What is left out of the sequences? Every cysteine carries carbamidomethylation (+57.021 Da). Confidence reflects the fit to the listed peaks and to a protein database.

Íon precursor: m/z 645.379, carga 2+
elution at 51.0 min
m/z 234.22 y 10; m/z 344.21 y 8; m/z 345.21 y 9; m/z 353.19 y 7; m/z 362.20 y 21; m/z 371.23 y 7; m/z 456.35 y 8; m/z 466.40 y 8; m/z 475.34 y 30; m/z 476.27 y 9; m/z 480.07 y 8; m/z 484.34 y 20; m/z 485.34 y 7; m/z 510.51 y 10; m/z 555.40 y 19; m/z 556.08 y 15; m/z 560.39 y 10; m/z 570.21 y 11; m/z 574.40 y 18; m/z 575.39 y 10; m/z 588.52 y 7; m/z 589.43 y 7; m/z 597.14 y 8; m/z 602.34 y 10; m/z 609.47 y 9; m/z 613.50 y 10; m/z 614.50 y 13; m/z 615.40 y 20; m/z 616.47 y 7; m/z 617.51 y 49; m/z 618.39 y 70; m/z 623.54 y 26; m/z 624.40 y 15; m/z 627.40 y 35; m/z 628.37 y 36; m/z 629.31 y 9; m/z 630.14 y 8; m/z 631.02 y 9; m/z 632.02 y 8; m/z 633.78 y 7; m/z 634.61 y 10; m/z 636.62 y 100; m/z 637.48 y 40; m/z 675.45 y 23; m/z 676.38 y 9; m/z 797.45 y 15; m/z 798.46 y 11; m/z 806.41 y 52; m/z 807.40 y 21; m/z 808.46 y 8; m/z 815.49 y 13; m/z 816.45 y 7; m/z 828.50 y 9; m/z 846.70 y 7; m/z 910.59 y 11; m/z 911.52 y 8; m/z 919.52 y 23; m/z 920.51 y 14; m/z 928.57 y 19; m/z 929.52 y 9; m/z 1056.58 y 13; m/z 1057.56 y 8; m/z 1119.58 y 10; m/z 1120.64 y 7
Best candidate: VASLIMTVLQSK
Match confidence: 0.99
Molecular formula: C57H104N14O17S; Monoisotopic mass: 1288.7425 Da; Explained intensity: 53%; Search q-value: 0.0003
What each peak is:
y(2)+	234.22
y(3)+	362.20
y(4)+	475.34
y(5)+	574.40
y(6)+	675.45
y(7)+	806.41
y(8)+	919.52
y(10)+	1119.58
y(10)++	560.39
b(4)+	371.23
b(5)+	484.34
b(6)+	615.40
b(8)+	815.49
b(9)+	928.57
b(10)+	1056.58
y(3)-H2O+	344.21
y(3)-NH3+	345.21
b(4)-H2O+	353.19
b(5)-H2O+	466.40
b(8)-H2O+	797.45
b(9)-H2O+	910.59
a(5)+	456.35
precursor-H2O++	636.62
y(4)+ isotope	476.27
b(5)+ isotope	485.34
b(6)+ isotope	616.47
y(6)+ isotope	676.38
y(7)+ isotope	807.40
b(8)+ isotope	816.45
b(9)-H2O+ isotope	911.52
y(8)+ isotope	920.51
b(9)+ isotope	929.52
b(10)+ isotope	1057.56
y(10)+ isotope	1120.64

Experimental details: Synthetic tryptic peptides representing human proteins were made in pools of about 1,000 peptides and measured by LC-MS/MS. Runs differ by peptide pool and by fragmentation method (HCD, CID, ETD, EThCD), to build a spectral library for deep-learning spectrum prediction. The instrument in this experiment was Orbitrap Fusion ETD; ions were fragmented by CID. Fragments were measured at unit resolution, so match them within 0.5 m/z. Material: synthetic peptides.